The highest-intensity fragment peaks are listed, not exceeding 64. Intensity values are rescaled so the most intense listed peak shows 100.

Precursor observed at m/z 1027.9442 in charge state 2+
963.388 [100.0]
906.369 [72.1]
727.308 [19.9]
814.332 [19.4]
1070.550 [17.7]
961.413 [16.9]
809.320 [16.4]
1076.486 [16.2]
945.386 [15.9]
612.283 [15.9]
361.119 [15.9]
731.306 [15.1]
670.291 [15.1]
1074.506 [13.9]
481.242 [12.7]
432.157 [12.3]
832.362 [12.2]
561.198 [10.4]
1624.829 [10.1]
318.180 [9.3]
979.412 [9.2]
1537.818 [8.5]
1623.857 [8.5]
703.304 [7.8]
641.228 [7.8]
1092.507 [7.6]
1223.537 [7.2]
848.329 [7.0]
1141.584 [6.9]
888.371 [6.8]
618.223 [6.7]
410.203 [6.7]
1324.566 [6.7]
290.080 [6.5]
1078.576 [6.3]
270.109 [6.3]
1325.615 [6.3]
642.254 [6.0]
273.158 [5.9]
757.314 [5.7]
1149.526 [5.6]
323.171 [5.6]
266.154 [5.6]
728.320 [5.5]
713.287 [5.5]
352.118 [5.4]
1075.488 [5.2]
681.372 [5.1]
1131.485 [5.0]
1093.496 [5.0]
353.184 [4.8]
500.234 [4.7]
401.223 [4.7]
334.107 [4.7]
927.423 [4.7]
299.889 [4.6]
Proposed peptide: AC[Carbamidomethyl]EAEGLTFIGPPASAMDSM, 99%
Mods: carbamidomethylation on C2; Monoisotopic mass: 2053.8795 Da; Organism: Myxococcus xanthus; Neutral mass: 2053.874 Da; Stretches of unproven order: A1-E3, P13-A14, S15-M17, D18-M20
Peak labels: [(963.388, "y10"), (906.369, "y9"), (814.332, "b8-H2O"), (961.413, "b9-H2O"), (809.320, "y8"), (1076.486, "y11"), (945.386, "y10-H2O"), (361.119, "b3"), (731.306, "b7"), (1074.506, "b10-H2O"), (432.157, "b4"), (832.362, "b8"), (561.198, "b5"), (318.180, "internal FIG"), (979.412, "b9"), (641.228, "y6"), (1092.507, "b10"), (1223.537, "y12"), (888.371, "y9-H2O"), (618.223, "b6"), (290.080, "internal C[Carbamidomethyl]E"), (1325.615, "b13-H2O"), (1149.526, "b11"), (323.171, "internal GPPA"), (713.287, "b7-H2O"), (352.118, "y3"), (353.184, "internal PPAS"), (334.107, "y3-H2O")]

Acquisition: organism=Myxococcus xanthus DK 1622. Experimental condition: strain: DK1622 background; material: cells. The protein sample was treated with trypsin for digestion. The spectra come from Orbitrap Exploris 480, and fragmentation was by HCD.